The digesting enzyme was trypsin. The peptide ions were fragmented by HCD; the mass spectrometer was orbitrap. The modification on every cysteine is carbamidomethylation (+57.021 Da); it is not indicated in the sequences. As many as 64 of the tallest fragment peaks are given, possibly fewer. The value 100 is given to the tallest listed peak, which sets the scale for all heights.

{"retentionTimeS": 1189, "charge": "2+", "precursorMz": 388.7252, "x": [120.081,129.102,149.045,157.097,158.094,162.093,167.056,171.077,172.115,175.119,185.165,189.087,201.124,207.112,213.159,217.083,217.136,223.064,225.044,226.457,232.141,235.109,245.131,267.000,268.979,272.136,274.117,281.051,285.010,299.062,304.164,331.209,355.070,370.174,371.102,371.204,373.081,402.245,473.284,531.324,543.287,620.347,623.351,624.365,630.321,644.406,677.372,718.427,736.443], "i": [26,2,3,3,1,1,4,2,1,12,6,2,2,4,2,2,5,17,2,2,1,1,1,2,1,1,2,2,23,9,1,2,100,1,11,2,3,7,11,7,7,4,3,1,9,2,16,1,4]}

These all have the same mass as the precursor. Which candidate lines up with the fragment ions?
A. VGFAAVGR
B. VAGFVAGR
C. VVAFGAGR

Choice A, VGFAAVGR.

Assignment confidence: 0.99
Peak assignments: Imm-F (120.081), y7+ (677.372), y1+ (175.119), y5+ (473.284), y4+ (402.245), y6+ (620.347), b2+ (157.097), a2+ (129.102), y3+ (331.209), y1-NH3+ (158.094), b3+ (304.164), y2+ (232.141)